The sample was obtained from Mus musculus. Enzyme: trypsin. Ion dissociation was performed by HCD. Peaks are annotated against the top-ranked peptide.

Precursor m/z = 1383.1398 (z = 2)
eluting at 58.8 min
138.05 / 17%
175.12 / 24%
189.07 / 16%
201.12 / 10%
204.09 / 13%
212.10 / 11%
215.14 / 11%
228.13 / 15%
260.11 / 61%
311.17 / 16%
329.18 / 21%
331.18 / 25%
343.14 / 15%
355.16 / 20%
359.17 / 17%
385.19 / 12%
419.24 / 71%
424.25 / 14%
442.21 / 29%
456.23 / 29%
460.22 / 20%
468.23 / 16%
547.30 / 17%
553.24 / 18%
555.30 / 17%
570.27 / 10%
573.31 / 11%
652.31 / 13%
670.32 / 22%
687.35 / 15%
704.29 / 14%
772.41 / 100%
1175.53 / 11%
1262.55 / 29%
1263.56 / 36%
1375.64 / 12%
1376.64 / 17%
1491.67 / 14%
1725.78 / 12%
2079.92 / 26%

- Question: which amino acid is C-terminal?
  That is arginine (R).

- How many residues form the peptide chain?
  The peptide is 26 residues long.

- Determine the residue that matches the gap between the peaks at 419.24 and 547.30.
  Taking the difference yields 128.06, in agreement with glutamine (Q), residue mass 128.06.

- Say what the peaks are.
  y1 (175.12) | y3 (419.24) | y4 (547.30) | y7 (772.41) | y10 (1175.53) | y11 (1262.55) | y12 (1375.64) | b2 (189.07) | b3 (260.11) | b4 (359.17) | b5 (460.22) | b6 (573.31) | b7 (687.35) | b5-H2O (442.21) | b6-H2O (555.30) | b7-NH3 (670.32) | a4 (331.18) | int VT (201.12) | int NP (212.10) | int TL (215.14) | int LN (228.13) | int TLN-H2O (311.17) | int TLN (329.18) | int PAAD (355.16) | y11 iso1 (1263.56) | y12 iso1 (1376.64)

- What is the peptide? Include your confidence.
  #1 MGAVTLNPAADSFDISC[Carbamidomethyl]NEPGAQPFR, 0.99

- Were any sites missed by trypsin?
  Zero.

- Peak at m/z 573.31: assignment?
  m/z 573.31: b6, the first 6 residues (MGAVTL), charge 1+.

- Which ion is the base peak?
  Peak m/z 772.41 -> y7: the last 7 residues (PGAQPFR), charge 1+.

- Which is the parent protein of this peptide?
  Cathelicidin antimicrobial peptide (Camp, P51437), residues 106 to 131.